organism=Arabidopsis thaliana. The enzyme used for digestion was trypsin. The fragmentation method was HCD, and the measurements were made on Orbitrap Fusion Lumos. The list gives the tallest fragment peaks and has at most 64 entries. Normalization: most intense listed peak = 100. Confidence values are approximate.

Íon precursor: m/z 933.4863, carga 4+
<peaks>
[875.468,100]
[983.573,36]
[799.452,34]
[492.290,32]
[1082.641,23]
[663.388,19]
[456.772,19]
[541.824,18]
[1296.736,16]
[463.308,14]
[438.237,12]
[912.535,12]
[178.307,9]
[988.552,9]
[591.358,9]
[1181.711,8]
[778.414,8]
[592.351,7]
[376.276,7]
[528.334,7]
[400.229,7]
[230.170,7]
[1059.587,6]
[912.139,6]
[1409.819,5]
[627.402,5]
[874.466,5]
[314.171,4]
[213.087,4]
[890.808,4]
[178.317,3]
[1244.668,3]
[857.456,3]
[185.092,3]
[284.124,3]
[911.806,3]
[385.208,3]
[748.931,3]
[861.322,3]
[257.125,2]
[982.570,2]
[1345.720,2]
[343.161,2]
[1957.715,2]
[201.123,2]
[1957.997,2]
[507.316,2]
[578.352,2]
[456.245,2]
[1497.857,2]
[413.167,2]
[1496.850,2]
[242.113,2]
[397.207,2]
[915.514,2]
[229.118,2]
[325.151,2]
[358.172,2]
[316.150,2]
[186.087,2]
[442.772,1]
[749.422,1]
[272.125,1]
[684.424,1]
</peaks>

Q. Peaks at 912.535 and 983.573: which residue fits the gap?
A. The separation is 71.038, consistent with alanine (A) at residue mass 71.037.

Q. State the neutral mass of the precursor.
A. 3729.916 Da, the result of (m/z minus 1.00728) times 4.

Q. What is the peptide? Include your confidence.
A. (tmt)-GLQVGDLAVVDISATTIDEDGSTGQAIPDAESK(tmt) [high]

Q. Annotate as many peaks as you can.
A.
mz,ion
185.092,int(PD-CO)
186.087,int(GQ)
201.123,int(IS)
213.087,int(PD)
229.118,int(DL)
230.170,tag ion
257.125,int(GQA)
272.125,int(VGD)
284.124,int(PDA)
314.171,int(VVD)
316.150,int(DIS)
358.172,int(TGQA)
376.276,y1
385.208,int(VGDL)
397.207,int(AIPD)
413.167,int(PDAE)
438.237,y6++
463.308,y2
528.334,b3
592.351,y3
627.402,b4
663.388,y4
684.424,b5
778.414,y5
799.452,b6
857.456,y6-H2O
875.468,y6
912.535,b7
983.573,b8
988.552,y7
1059.587,y8
1082.641,b9
1181.711,b10
1244.668,y10
1296.736,b11
1345.720,y11
1409.819,b12
1496.850,b13
1497.857,b13 13C

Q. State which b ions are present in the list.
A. b3, b4, b5, b6, b7, b8, b9, b10, b11, b12 and b13.

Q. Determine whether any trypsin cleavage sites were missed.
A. No missed cleavages.

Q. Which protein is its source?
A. Trigger factor-like protein TIG, Chloroplastic (TIG, Q8S9L5), residues 267 to 299; the same sequence is also encoded elsewhere (other genes: 1).

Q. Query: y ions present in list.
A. y1, y2, y3, y4, y5, y6, y7, y8, y10 and y11.